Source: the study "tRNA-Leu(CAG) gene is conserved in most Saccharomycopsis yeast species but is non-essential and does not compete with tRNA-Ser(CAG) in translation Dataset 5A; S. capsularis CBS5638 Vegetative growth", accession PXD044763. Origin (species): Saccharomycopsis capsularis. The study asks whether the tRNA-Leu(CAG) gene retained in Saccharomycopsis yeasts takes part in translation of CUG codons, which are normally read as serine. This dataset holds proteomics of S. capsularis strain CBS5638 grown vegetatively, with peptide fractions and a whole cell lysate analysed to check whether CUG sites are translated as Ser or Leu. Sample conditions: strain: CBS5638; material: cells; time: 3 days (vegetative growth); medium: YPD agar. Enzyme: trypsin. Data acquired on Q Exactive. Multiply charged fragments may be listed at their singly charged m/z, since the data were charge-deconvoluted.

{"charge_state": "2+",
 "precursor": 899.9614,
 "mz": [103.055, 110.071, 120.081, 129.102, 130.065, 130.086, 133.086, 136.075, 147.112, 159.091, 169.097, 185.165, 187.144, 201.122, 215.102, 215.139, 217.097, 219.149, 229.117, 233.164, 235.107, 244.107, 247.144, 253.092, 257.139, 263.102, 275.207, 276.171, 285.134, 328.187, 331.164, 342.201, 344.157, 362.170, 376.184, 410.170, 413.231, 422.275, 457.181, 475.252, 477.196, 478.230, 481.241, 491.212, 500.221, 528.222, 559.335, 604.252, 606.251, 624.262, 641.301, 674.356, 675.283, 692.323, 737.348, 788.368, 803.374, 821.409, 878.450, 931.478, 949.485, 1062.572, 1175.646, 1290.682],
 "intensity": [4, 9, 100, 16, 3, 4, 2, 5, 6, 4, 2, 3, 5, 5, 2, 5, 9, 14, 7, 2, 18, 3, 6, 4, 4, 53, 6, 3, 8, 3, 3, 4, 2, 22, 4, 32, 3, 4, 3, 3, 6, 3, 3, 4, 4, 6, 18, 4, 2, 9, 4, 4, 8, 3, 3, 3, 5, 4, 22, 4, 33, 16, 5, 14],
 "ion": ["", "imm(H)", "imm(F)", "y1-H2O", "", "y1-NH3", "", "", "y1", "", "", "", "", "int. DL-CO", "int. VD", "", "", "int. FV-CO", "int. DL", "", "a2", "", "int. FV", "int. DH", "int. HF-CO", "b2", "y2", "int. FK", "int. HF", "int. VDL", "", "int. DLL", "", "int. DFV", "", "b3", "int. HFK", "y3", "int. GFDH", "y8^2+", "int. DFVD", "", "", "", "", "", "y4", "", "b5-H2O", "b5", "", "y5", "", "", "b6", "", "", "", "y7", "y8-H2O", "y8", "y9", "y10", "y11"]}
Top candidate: FDFVDLLAGFDHFKK
Probability correct: 0.99
Other contenders: nothing close
PTMs: none | Molecular formula: C88H123N19O22 | Calculated mass: 1797.9090 Da | Error: -0.4 ppm | Intensity explained: 82% | Bond coverage: 12 of 14 | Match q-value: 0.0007 | Measured neutral mass: 1797.908 Da